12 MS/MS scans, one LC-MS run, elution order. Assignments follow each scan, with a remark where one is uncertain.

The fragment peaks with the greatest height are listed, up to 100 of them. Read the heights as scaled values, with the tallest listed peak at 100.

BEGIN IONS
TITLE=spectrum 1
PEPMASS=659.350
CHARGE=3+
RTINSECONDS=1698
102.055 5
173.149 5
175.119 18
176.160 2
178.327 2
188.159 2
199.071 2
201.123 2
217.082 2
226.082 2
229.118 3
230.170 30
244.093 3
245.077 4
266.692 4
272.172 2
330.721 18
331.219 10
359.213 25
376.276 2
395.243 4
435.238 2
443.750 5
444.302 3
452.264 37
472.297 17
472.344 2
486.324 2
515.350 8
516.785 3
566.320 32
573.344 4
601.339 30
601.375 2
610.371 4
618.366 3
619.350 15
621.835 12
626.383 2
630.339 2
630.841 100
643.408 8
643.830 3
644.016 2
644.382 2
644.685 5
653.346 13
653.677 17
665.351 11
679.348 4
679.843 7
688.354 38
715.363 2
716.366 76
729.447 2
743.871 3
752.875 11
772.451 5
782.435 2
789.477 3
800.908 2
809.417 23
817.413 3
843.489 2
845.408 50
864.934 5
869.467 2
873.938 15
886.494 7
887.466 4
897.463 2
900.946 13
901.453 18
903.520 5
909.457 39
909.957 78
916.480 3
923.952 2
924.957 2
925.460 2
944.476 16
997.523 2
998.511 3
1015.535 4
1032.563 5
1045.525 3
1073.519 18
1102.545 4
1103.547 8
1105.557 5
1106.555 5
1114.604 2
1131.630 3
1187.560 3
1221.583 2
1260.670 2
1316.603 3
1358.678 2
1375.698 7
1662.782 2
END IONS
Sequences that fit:
1) [+229.1629]-ELEN[+0.9840]EVENEQK[+229.1629]R (firm, 99%)
Interpreted peaks:
Imm-E	102.055
y_1	175.119
int EV-CO	201.123
int EN[+0.9840]-CO	217.082
int EN-H2O	226.082
int EV	229.118
intact tag	230.170
int EN	244.093
int EN[+0.9840]	245.077
y_2^2	266.692
y_3^2	330.721
a_1	331.219
b_1	359.213
y_4^2	395.243
y_5-NH3^2	443.750
a_2	444.302
y_5^2	452.264
b_2	472.297
int QK[+229.1629]	486.324
y_2-NH3	515.350
y_6^2	516.785
y_7^2	566.320
a_3	573.344
b_3	601.339
y_8-H2O^2	621.835
y_8^2	630.841
y_3-NH3	643.408
parent-H2O^3	653.346
parent-NH3^3	653.677
y_9-H2O^2	679.348
y_9-NH3^2	679.843
y_9^2	688.354
b_4	716.366
y_10-H2O^2	743.871
y_10^2	752.875
y_4-NH3	772.451
y_4	789.477
y_11-NH3^2	800.908
y_11^2	809.417
a_5	817.413
b_5	845.408
y_5-NH3	886.494
y_5	903.520
a_6	916.480
b_6	944.476
y_6-NH3	1015.535
y_6	1032.563
a_7	1045.525
b_7	1073.519
y_7-NH3	1114.604
y_7	1131.630
b_8	1187.560
y_8	1260.670
b_9	1316.603
y_9-NH3	1358.678
y_9	1375.698

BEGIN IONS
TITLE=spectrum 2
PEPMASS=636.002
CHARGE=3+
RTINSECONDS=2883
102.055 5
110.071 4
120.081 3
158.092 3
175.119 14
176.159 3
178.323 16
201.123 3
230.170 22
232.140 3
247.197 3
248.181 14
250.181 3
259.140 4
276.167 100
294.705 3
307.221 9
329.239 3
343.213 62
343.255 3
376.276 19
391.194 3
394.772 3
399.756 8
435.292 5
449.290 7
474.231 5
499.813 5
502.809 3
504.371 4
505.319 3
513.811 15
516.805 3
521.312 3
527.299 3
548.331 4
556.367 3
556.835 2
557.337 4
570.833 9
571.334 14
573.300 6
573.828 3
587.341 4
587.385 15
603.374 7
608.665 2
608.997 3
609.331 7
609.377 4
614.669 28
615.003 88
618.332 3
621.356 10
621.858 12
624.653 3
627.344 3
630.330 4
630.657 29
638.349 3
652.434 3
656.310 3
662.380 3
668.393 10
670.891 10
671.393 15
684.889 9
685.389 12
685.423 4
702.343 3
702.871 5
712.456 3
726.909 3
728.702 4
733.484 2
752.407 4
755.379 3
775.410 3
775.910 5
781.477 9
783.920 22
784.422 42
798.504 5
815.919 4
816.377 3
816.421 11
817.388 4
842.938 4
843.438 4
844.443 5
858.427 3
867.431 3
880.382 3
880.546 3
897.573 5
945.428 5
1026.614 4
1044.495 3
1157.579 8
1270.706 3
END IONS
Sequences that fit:
1) [+229.1629]-IRADIVENQ[+0.9840]VM[+15.9949]DTR (good, 85%)
2) [+229.1629]-IRADIVEN[+0.9840]QVM[+15.9949]DTR (speculative, 10%)
Interpreted peaks (top candidate):
Imm-E	102.055
y_1-NH3	158.092
y_1	175.119
intact tag	230.170
b_2^2	250.181
y_2-NH3	259.140
y_2	276.167
b_4^2	343.213
b_1	343.255
y_3	391.194
b_5^2	399.756
b_6^2	449.290
y_4-CH4SO	474.231
b_7^2	513.811
b_8^2	570.833
y_5-CH4SO	573.300
parent-CH4SO^3	614.669
parent-NH3^3	630.330
b_4-NH3	668.393
b_10^2	684.889
b_10^2+i	685.389
b_4	685.423
y_6-CH4SO	702.343
b_5-NH3	781.477
b_5	798.504
b_12^2	815.919
y_7	880.382
b_6-NH3	880.546
b_6	897.573
y_8-CH4SO	945.428
b_7	1026.614
y_9-CH4SO	1044.495
y_10-CH4SO	1157.579

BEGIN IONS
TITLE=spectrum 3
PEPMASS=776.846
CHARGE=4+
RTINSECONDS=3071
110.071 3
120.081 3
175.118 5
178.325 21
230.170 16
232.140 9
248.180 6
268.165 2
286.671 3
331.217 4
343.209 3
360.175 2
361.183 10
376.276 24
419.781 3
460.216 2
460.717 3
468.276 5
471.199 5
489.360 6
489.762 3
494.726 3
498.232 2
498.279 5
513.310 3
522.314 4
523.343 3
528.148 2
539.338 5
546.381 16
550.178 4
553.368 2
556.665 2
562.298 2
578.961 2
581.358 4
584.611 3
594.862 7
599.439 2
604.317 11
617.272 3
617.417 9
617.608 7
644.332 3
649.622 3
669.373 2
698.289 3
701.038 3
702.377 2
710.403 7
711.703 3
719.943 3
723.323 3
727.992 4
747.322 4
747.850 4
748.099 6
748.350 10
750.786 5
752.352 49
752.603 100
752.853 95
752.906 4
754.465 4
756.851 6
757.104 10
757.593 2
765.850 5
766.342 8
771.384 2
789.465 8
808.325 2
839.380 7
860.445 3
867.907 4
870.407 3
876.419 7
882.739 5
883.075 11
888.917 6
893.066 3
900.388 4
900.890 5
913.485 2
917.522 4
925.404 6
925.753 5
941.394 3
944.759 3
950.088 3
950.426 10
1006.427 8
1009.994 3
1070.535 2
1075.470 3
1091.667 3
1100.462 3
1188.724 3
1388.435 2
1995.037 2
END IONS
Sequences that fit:
1) [+229.1629]-THIEQ[+0.9840]RPDC[+45.9877]S[+79.9663]SFVIESAERSDEGR (fair, 80%)
2) [+229.1629]-THIEQRPDC[+45.9877]SSFVIES[+79.9663]AERSDEGR as its M+1 isotope (speculative, 5%)
Interpreted peaks (top candidate):
Imm-H	110.071
Imm-F	120.081
y_1	175.118
intact tag	230.170
y_2	232.140
b_1	331.217
y_6^2	360.175
y_3	361.183
y_8^2	460.216
y_8^2+i	460.717
b_2	468.276
b_6-NH3^2	489.762
y_9-H2O^2	494.726
int Q[+0.9840]RPD	498.232
b_6^2	498.279
a_3	553.368
b_3	581.358
b_8^2	604.317
b_4	710.403
parent-H3PO4^4	752.352
parent-H3PO4^4+i	752.603
parent-H3PO4^4+2i	752.853
y_16-H3PO4^2	900.388
y_16-H3PO4^2+i	900.890
y_18-H3PO4^2	1006.427

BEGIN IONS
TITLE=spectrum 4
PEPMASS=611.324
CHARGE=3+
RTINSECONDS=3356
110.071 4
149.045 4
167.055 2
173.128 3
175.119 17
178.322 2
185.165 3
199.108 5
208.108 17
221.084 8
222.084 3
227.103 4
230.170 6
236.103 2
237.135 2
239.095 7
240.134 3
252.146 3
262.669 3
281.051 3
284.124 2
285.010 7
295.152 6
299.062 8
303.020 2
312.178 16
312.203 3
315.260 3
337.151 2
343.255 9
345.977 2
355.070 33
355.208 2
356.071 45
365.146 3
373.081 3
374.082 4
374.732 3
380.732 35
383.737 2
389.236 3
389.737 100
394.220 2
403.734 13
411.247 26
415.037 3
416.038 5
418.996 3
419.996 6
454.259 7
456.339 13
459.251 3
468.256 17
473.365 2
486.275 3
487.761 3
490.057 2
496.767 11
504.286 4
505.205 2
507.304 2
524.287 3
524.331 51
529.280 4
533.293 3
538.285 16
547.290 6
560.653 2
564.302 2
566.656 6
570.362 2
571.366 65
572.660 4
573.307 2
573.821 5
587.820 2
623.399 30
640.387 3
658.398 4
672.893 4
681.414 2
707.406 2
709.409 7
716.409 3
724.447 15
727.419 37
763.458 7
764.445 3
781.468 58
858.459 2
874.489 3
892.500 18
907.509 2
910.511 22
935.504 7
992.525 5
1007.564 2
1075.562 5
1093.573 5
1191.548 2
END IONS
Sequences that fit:
1) [+229.1629]-LLN[+0.9840]S[+79.9663]SPEGTVLVHR (good, 90%)
Interpreted peaks:
Imm-H	110.071
y_1	175.119
int PE-CO	199.108
int PE	227.103
intact tag	230.170
int VH	237.135
y_4^2	262.669
int PEG	284.124
y_2-NH3	295.152
y_2	312.178
y_5^2	312.203
a_1	315.260
b_1	343.255
y_3-NH3	394.220
y_3	411.247
b_2	456.339
y_9^2	504.286
y_4-NH3	507.304
y_4	524.331
b_3	571.366
y_5	623.399
b_4-H3PO4	640.387
y_6	724.447
b_5-H3PO4	727.419
y_7-H2O	763.458
y_7-NH3	764.445
y_7	781.468
y_8-H2O	892.500
y_8	910.511
y_9	1007.564
b_9-H2O	1191.548

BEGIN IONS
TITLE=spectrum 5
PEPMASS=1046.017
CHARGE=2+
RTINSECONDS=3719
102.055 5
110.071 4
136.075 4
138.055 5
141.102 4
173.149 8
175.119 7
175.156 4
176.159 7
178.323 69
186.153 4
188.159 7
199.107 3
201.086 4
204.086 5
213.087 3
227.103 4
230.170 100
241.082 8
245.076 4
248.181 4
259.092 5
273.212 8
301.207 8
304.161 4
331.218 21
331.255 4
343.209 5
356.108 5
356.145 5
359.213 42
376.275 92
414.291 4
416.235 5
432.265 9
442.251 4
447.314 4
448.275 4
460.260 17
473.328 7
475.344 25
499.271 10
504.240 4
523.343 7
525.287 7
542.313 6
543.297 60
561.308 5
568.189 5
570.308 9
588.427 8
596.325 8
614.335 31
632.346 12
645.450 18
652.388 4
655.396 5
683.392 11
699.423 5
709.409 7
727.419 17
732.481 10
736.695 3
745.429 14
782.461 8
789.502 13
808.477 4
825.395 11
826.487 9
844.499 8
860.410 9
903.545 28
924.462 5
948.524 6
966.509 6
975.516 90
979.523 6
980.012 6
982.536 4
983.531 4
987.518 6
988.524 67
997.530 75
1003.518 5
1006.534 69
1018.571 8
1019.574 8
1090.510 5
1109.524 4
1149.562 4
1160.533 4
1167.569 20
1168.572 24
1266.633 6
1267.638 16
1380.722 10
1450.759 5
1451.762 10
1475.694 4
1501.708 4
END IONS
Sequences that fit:
1) [+229.1629]-ETT[+79.9663]ALVC[+45.9877]DNGSGLVK[+229.1629] (firm, 99%)
Interpreted peaks:
Imm-E	102.055
intact tag	230.170
a_1	331.218
b_1	359.213
y_1	376.275
a_2	432.265
b_2-H2O	442.251
b_2	460.260
y_2	475.344
b_3-H3PO4	543.297
y_3	588.427
b_4-H3PO4	614.335
y_4	645.450
b_5-H3PO4	727.419
y_5	732.481
y_6	789.502
b_5	825.395
b_6-H3PO4	826.487
y_7	903.545
b_6	924.462
y_8	1018.571
y_8+i	1019.574
b_8-H3PO4	1090.510
y_9-H2O	1149.562
y_9	1167.569
y_9+i	1168.572
y_10	1266.633
y_12	1450.759

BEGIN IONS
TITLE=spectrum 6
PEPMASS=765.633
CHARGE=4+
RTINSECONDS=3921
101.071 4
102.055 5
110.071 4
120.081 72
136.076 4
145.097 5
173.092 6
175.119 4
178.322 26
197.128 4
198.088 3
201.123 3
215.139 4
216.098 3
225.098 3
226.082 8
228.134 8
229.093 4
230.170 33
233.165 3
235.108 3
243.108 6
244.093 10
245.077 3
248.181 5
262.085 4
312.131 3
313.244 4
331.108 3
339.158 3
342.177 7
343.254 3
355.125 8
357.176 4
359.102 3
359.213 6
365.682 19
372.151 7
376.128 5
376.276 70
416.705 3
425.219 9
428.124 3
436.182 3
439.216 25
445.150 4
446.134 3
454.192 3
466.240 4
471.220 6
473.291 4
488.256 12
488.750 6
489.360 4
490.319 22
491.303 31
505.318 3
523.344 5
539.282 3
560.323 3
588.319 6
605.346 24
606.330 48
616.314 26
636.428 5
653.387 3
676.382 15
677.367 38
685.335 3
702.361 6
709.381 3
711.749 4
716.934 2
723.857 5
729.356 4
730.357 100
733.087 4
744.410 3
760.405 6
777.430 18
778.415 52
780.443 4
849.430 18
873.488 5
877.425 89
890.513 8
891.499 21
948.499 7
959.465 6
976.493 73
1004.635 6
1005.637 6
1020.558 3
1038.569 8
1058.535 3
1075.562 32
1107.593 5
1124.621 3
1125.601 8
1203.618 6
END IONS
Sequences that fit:
1) [+229.1629]-EEQNFVVQNEINNM[+15.9949]SFLTADN[+0.9840]K[+229.1629] (good, 90%)
Interpreted peaks:
Imm-Q	101.071
Imm-E	102.055
Imm-F	120.081
int TA-CO	145.097
int TA	173.092
int LT-H2O	197.128
int LT	215.139
int NE-CO	216.098
int NE-H2O	226.082
int VQ	228.134
int NN	229.093
intact tag	230.170
int SF	235.108
int QN	243.108
int NE	244.093
int NM[+15.9949]	262.085
int VQN	342.177
int NEI	357.176
b_1	359.213
int EQN	372.151
int NNM[+15.9949]	376.128
y_1	376.276
int VQNE	471.220
y_2-H2O	473.291
b_2	488.256
y_2	491.303
a_3	588.319
y_3	606.330
b_3	616.314
y_4	677.367
y_10-NH3^2	685.335
a_4	702.361
b_4	730.357
y_5-H2O	760.405
y_5	778.415
a_5	849.430
y_6-H2O	873.488
b_5	877.425
y_6	891.499
a_6	948.499
b_6-NH3	959.465
b_6	976.493
y_7-H2O	1020.558
y_7	1038.569
b_7-NH3	1058.535
b_7	1075.562
y_8-H2O	1107.593
y_8	1125.601
b_8	1203.618

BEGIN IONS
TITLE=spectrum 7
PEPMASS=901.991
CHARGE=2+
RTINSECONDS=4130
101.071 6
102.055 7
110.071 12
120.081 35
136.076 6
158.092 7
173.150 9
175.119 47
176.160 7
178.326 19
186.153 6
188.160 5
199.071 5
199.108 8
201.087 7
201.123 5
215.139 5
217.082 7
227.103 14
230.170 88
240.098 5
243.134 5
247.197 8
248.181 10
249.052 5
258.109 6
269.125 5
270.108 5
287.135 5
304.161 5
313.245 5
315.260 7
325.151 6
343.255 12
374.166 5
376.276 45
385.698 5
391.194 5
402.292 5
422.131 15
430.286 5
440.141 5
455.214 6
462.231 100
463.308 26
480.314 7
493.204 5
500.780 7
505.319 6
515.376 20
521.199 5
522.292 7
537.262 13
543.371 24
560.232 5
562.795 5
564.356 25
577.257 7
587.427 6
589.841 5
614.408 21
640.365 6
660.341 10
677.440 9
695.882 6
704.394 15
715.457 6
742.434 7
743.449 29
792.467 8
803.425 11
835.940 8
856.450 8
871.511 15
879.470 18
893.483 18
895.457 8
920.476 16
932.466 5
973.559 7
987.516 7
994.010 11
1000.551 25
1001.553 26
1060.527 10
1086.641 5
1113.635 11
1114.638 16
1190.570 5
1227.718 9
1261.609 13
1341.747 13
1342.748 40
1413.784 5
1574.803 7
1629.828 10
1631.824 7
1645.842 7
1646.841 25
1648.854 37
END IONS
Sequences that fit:
1) [+229.1629]-K[+72.0211]IAEQELLDASER (fair, 75%)
Interpreted peaks:
Imm-Q	101.071
Imm-E	102.055
y_1-NH3	158.092
y_1	175.119
intact tag	230.170
y_2-NH3	287.135
y_2	304.161
y_3-NH3	374.166
y_3	391.194
a_1	402.292
b_1	430.286
y_4	462.231
b_6^2	500.780
a_2	515.376
b_2	543.371
y_5-NH3	560.232
y_5	577.257
b_3	614.408
a_4	715.457
b_4	743.449
y_7	803.425
b_5	871.511
parent-NH3^2	893.483
y_8	932.466
b_6	1000.551
b_6+i	1001.553
y_9	1060.527
b_7	1113.635
b_9	1341.747

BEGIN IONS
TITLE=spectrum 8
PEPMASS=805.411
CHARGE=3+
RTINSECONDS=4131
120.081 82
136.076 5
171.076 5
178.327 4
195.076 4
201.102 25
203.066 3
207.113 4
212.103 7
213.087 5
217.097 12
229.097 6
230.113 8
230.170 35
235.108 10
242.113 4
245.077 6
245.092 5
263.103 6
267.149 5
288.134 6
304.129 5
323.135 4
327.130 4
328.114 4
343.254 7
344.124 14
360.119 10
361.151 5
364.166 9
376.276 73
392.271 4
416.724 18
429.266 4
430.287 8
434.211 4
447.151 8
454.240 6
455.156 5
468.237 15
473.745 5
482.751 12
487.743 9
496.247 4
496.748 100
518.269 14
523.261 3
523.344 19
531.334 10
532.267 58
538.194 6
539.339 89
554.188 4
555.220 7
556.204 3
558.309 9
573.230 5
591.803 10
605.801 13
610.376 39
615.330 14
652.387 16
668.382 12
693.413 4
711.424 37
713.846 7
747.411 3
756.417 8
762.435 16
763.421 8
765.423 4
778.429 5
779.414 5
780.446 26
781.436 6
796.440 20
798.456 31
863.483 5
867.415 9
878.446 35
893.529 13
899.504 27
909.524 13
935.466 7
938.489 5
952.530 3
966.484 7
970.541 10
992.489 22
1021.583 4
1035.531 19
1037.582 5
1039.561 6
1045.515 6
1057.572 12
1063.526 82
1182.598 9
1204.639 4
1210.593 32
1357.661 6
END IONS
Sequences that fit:
1) [+229.1629]-LSTYSD[-18.0106]GGAFFSATSTAYK[+229.1629] (tentative, 45%)
2) [+229.1629]-LSTYS[-18.0106]DGGAFFSATSTAYK[+229.1629] (tentative, 40%)
Interpreted peaks (top candidate):
Imm-F	120.081
Imm-Y	136.076
int FS-CO	207.113
int FS-H2O	217.097
intact tag	230.170
int FS	235.108
b_1	343.254
y_1	376.276
b_2	430.287
b_3	531.334
y_2	539.339
y_3	610.376
y_4-H2O	693.413
y_4	711.424
b_5-H2O	763.421
y_5-H2O	780.446
b_5	781.436
y_5	798.456
b_6	878.446
y_6	899.504
b_7	935.466
y_7-H2O	952.530
y_7	970.541
b_8	992.489
a_9	1035.531
y_8-H2O	1039.561
b_9-H2O	1045.515
y_8	1057.572
b_9	1063.526
a_10	1182.598
y_9	1204.639
b_10	1210.593
b_11	1357.661

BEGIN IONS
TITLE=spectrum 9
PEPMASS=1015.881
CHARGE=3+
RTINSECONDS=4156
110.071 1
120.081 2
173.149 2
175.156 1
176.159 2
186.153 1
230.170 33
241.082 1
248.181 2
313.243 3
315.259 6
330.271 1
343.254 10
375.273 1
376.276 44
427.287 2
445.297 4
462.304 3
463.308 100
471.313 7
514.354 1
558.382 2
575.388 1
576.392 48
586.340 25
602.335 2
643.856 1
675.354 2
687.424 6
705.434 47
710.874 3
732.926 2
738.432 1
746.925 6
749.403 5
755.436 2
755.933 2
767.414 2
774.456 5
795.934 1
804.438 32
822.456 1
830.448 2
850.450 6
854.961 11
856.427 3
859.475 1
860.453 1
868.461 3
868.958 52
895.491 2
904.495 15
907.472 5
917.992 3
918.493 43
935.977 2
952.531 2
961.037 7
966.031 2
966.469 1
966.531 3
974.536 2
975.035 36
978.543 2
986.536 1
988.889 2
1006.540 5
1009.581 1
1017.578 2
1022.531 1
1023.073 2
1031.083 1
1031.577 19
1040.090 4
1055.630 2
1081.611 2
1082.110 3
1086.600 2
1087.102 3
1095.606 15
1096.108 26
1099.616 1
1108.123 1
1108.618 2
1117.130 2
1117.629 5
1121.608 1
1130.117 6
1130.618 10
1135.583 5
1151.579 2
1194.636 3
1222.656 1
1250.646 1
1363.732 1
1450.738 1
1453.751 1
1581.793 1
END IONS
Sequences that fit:
1) [+229.1629]-LQDYTGVEK[+229.1629]DEVILQC[+45.9877]EISK[+229.1629] as its M+2 isotope (good, 95%)
Interpreted peaks:
intact tag	230.170
a_1	315.259
b_1	343.254
y_1	376.276
y_2-H2O	445.297
y_2	463.308
b_2	471.313
y_3-H2O	558.382
y_3	576.392
b_3	586.340
int EK[+229.1629]D	602.335
y_4-H2O	687.424
y_4	705.434
b_9^2	746.925
b_4	749.403
b_10^2	804.438
a_5	822.456
b_5	850.450
b_11-NH3^2	860.453
b_11^2	868.958
b_6	907.472
b_12^2	918.493
b_13-H2O^2	966.031
b_13-NH3^2	966.531
b_13^2	975.035
a_7	978.543
b_7	1006.540
b_14-NH3^2	1023.073
b_14^2	1031.577
b_15-H2O^2	1086.600
b_15-NH3^2	1087.102
b_15^2	1095.606
b_15^2+i	1096.108
b_8	1135.583

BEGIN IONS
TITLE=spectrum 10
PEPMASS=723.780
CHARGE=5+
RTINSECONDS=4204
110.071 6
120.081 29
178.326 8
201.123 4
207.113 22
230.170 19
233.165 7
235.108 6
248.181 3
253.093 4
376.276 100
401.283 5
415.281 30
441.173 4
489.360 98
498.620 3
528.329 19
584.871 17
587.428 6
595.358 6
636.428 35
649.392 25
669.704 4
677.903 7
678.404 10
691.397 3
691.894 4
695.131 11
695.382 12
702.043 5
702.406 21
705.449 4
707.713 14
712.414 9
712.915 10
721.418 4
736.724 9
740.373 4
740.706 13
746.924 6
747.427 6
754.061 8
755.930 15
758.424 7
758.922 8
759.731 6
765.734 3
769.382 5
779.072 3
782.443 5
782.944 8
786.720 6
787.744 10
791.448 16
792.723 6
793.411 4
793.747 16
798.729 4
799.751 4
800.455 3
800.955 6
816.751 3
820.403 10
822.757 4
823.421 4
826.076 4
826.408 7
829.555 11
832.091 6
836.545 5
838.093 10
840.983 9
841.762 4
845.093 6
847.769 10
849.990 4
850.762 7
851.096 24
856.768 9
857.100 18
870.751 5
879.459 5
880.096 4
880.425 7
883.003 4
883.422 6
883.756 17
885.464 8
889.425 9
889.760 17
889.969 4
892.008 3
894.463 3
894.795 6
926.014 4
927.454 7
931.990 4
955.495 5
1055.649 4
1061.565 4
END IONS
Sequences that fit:
1) [+229.1629]-K[+229.1629]IEPELEGS[+79.9663]SAVTSHDSSTNGLISFIK[+229.1629] as its M+1 isotope (tentative, 60%)
2) [+229.1629]-K[+229.1629]IEPELEGSS[+79.9663]AVTSHDSSTNGLISFIK[+229.1629] as its M+1 isotope (speculative, 30%)
Interpreted peaks (top candidate):
Imm-H	110.071
Imm-F	120.081
int VT	201.123
int SF-CO	207.113
intact tag	230.170
int SF	235.108
int HD	253.093
y_1	376.276
b_3^2	415.281
int TSHD	441.173
y_2	489.360
b_5^2	528.329
b_6^2	584.871
b_1	587.428
y_3	636.428
b_7^2	649.392
b_8^2	677.903
b_8^2+i	678.404
y_4-H2O	705.449
b_9-H3PO4^2	712.414
b_9-H3PO4^2+i	712.915
b_16^3	740.373
b_16^3+i	740.706
b_17^3	769.382
b_11-H3PO4^2	791.448
b_3	829.555
y_5	836.545
b_12-H3PO4^2	840.983
b_12^2	889.969
b_13-NH3^2	931.990
b_5	1055.649

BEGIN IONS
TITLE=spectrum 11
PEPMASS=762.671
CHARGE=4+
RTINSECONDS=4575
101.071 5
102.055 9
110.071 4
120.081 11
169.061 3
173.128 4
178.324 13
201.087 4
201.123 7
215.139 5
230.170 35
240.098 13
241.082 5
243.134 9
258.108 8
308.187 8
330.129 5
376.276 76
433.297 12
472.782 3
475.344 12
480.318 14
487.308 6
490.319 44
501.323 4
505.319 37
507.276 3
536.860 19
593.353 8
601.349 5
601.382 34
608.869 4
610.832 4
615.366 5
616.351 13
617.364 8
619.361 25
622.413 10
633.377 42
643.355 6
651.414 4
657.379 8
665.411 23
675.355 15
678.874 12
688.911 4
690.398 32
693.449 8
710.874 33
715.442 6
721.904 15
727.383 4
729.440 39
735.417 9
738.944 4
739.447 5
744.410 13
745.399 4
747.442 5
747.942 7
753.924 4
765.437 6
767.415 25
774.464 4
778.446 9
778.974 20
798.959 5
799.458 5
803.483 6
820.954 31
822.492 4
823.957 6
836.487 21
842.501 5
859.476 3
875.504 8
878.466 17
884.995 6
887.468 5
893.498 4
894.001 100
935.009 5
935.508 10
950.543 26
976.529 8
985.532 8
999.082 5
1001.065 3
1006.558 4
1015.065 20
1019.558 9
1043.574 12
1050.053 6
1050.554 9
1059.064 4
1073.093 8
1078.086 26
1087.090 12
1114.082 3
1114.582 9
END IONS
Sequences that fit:
1) [+229.1629]-AK[+72.0211]TK[+229.1629]LEQQVDDLEGSLEQEK[+229.1629] (fair, 65%)
Interpreted peaks:
Imm-Q	101.071
Imm-E	102.055
int SL-CO	173.128
int SL	201.123
int LE-CO	215.139
intact tag	230.170
int EQ-H2O	240.098
int LE	243.134
int EQ	258.108
y_3-H2O^2	308.187
int VDD	330.129
y_1	376.276
b_4^2	480.318
y_2-H2O	487.308
b_2	501.323
y_2	505.319
b_5^2	536.860
b_6^2	601.382
y_3-H2O	615.366
y_3-NH3	616.351
y_3	633.377
b_7^2	665.411
b_8^2	729.440
y_4-H2O	744.410
y_4-NH3	745.399
b_9^2	778.974
b_10^2	836.487
y_5	875.504
b_11-H2O^2	884.995
b_11^2	894.001
b_12^2	950.543
b_13-NH3^2	1006.558
b_13^2	1015.065
y_7	1019.558
b_14^2	1043.574
b_15-H2O^2	1078.086
b_15^2	1087.090

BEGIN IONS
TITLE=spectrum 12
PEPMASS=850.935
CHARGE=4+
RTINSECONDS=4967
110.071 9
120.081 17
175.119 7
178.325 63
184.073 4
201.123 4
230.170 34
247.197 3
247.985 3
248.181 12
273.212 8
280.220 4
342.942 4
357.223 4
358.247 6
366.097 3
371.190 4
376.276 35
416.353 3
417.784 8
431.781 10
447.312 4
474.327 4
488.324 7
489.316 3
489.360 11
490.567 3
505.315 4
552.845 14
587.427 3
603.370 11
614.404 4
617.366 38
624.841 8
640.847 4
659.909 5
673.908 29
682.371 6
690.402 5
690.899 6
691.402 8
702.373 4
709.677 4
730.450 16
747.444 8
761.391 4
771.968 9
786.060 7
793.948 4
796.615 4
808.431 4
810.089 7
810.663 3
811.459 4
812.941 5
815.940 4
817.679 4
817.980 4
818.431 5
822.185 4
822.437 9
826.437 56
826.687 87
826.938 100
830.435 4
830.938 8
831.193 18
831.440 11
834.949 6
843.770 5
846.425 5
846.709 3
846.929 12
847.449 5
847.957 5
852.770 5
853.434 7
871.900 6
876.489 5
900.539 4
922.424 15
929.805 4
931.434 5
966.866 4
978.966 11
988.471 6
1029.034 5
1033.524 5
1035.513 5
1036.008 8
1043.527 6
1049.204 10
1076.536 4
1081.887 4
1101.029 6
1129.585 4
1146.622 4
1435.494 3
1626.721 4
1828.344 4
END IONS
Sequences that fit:
1) [+229.1629]-K[+229.1629]QFLEELLT[+79.9663]TQC[+45.9877]DRFSQ[+0.9840]EEIK[+229.1629] as its M+1 isotope (fair, 75%)
2) [+229.1629]-K[+229.1629]QFLEELLT[+79.9663]TQC[+45.9877]DRFSQEEIK[+229.1629] as its M+2 isotope (speculative, 10%)
Interpreted peaks (top candidate):
Imm-F	120.081
intact tag	230.170
b_2^2	358.247
y_1	376.276
b_3^2	431.781
b_4^2	488.324
y_2	489.360
b_5^2	552.845
b_1	587.427
b_6^2	617.366
y_8-H2O^2	624.841
b_7^2	673.908
b_8^2	730.450
y_4	747.444
b_9-H3PO4^2	771.968
parent-NH3^4	846.425
y_12-NH3^2	871.900
y_5	876.489

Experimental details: The material is from Mus musculus. The sample: strain: C57BL/6J; material: quadriceps muscle; extract: TiO2 phosphopeptide enrichment (acetyl-lysine flow-through); sex: male; mixed groups: young, aged, aged + Corylin, pooled reference. Enzyme used for proteolysis: trypsin. Data were collected on Orbitrap Fusion Lumos.